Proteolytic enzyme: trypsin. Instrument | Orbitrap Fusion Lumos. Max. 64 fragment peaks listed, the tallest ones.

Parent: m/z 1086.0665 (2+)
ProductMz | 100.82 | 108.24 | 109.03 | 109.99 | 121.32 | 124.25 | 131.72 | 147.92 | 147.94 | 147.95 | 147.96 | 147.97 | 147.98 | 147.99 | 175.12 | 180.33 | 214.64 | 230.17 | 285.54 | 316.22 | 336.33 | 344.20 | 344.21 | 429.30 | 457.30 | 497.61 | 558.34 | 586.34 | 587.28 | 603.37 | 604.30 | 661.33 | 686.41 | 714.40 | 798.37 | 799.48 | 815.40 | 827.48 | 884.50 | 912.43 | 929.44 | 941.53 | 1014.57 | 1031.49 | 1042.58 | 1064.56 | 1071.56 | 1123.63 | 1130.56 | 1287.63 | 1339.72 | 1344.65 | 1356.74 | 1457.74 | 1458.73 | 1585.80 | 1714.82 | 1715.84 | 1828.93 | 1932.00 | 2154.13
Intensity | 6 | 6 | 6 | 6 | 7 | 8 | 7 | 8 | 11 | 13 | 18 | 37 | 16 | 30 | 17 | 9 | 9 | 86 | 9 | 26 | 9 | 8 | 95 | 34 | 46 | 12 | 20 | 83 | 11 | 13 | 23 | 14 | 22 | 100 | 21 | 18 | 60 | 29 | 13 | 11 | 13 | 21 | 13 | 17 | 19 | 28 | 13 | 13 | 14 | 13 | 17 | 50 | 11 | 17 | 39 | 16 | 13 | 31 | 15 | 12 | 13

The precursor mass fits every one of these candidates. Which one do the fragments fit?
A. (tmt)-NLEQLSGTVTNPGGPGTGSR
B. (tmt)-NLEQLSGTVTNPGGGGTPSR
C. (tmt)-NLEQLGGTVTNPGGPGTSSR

C = (tmt)-NLEQLGGTVTNPGGPGTSSR.

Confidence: 99%
Assignments: [(175.12, "y(1)"), (230.17, "intact tag"), (316.22, "a(1)"), (344.21, "b(1)"), (429.30, "a(2)"), (457.30, "b(2)"), (558.34, "a(3)"), (586.34, "b(3)"), (587.28, "y(6)-NH3"), (604.30, "y(6)"), (661.33, "y(7)"), (686.41, "a(4)"), (714.40, "b(4)"), (798.37, "y(9)-NH3"), (799.48, "a(5)"), (815.40, "y(9)"), (827.48, "b(5)"), (884.50, "b(6)"), (912.43, "y(10)-NH3"), (929.44, "y(10)"), (941.53, "b(7)"), (1042.58, "b(8)"), (1123.63, "b(9)-H2O"), (1287.63, "y(14)"), (1339.72, "b(11)-NH3"), (1344.65, "y(15)"), (1356.74, "b(11)"), (1457.74, "y(16)"), (1585.80, "y(17)"), (1714.82, "y(18)")]